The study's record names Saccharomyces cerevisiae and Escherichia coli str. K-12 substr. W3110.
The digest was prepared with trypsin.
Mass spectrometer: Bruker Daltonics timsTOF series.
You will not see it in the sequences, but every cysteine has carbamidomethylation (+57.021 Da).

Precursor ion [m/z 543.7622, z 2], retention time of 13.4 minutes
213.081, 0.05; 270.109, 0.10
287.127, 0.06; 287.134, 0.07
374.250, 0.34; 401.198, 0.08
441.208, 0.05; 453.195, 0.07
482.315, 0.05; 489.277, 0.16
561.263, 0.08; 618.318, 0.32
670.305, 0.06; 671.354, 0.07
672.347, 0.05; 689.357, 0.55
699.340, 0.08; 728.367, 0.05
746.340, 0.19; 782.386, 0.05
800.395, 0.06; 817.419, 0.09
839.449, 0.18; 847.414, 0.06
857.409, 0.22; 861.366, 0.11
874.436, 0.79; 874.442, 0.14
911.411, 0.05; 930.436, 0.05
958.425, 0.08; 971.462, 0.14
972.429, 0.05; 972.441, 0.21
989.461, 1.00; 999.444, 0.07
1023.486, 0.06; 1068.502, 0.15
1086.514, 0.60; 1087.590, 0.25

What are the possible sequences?
1. PDGQAEDARK (confident)

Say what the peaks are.
m/z 270.109: b3
m/z 374.250: y3
m/z 489.277: y4
m/z 618.318: y5
m/z 689.357: y6
m/z 800.395: y7-NH3
m/z 817.419: y7
m/z 857.409: y8-NH3
m/z 874.436: y8
m/z 972.441: y9-NH3
m/z 989.461: y9
m/z 1086.514: parent

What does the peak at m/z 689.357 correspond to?
For m/z 689.357, the assignment is y6: the last 6 residues (AEDARK), charge 1+.

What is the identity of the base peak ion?
That peak, m/z 989.461, is y9: the last 9 residues (DGQAEDARK), charge 1+.

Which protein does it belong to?
Lactaldehyde dehydrogenase (aldA, P25553, Escherichia coli), residues 39 to 48.

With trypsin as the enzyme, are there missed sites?
1: after R9.